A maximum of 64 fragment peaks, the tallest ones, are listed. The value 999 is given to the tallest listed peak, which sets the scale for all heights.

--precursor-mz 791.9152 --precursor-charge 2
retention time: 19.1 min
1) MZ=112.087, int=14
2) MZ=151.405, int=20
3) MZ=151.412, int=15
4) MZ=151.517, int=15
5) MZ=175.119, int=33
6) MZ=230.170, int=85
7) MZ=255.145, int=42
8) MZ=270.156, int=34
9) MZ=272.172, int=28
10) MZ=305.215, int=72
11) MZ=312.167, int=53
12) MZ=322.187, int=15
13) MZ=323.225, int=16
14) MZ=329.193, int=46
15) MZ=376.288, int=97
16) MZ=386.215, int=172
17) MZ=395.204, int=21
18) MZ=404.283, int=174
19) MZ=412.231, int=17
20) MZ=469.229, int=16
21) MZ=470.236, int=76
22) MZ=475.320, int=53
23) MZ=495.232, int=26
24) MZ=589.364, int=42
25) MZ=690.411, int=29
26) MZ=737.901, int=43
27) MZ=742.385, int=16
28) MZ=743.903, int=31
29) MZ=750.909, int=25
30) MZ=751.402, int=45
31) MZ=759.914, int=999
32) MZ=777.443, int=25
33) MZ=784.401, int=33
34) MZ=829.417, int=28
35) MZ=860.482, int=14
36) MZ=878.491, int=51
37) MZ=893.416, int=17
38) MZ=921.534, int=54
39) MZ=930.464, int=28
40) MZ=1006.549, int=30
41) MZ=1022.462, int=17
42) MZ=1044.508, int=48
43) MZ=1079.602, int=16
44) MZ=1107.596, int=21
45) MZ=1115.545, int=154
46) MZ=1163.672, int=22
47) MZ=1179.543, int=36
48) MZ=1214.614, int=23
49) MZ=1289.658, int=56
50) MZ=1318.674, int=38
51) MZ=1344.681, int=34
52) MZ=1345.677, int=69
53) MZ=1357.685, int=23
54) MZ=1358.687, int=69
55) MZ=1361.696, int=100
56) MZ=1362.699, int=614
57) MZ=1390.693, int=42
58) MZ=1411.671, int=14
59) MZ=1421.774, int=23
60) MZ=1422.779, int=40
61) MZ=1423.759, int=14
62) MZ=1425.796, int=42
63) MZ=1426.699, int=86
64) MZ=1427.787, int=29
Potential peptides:
1) (+304.21)-VANTSTQTM(+15.99)GPR (confidence 99%)
Modifications: a TMTpro tag on the N-terminus and oxidation on M9 | Molecular formula: C58[13C]7H112N18[15N]2O23S | Precursor error: +3.3 ppm | Taxon: Homo sapiens | Precursor neutral mass: 1581.816 Da
Fragment ions: 759.91 is precursor-CH4SO++, 404.28 is b(1), 1115.55 is y(11)-CH4SO, 376.29 is a(1), 305.22 is cleaved tag, 475.32 is b(2), 312.17 is y(3)-NH3, 878.49 is b(6), 1044.51 is y(10)-CH4SO, 329.19 is y(3), 589.36 is b(3), 255.15 is y(2)-NH3, 1390.69 is b(11)-H2O, 1179.54 is y(11), 175.12 is y(1), 1006.55 is b(7), 690.41 is b(4), 930.46 is y(9)-CH4SO, 829.42 is y(8)-CH4SO, 272.17 is y(2), 777.44 is b(5), 1107.60 is b(8), 412.23 is y(4)-CH4SO, 893.42 is y(8), 742.39 is y(7)-CH4SO, 1079.60 is a(8), 112.09 is imm R-NH3, 860.48 is b(6)-H2O

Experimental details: Recorded for this sample: organism: Homo sapiens; influenza A virus; strain: A549; material: cells; fraction: F13. Enzymatic digestion was performed using trypsin. Fragmented by HCD.